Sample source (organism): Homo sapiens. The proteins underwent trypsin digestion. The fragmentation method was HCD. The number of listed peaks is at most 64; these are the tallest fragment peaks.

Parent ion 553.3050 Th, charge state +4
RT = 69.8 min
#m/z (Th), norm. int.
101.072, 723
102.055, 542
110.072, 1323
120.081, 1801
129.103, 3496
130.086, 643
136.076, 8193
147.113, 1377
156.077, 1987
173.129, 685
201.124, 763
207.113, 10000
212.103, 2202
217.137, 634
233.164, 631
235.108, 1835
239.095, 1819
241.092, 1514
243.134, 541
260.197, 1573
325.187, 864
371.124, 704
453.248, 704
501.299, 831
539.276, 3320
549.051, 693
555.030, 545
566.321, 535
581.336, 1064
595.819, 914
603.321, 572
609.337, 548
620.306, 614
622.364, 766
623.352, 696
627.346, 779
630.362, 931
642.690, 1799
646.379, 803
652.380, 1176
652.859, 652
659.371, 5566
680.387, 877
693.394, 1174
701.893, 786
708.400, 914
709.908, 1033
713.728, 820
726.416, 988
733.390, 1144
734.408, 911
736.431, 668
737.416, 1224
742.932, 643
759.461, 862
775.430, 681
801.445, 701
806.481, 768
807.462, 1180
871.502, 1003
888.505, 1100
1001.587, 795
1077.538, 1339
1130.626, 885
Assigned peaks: y1 +K at 147.113 | y2 +I at 260.197 | y5 +KEE at 646.379 | y6 +L at 759.461 | y7 +E at 888.505 | y8 +L at 1001.587 | y8²⁺ at 501.299 | y9 +E at 1130.626 | y10²⁺ +I at 622.364 | y12²⁺ +QI at 742.932 | y13²⁺ +E at 807.462 | y14²⁺ +K at 871.502 | y14³⁺ at 581.336 | y15³⁺ +F at 630.362 | y16³⁺ +S at 659.371 | y17³⁺ +Y at 713.728 | b2 +AY at 235.108 | y1-H2O at 129.103 | y1-NH3 at 130.086 | a2 at 207.113 | prec-NH3⁴⁺ at 549.051 | int IE at 243.134 | immonium Q at 101.072 | immonium E at 102.055 | immonium F at 120.081 | immonium Y at 136.076
Peptide: AYSFKEQIIELELKEEIK (very strong, 99%)
PTMs: none
Chemical formula: C102H164N22O32
Precursor error: +1.2 ppm
Measured neutral mass: 2209.191 Da
Residues the ladder does not order: Q7-I8, K14-E16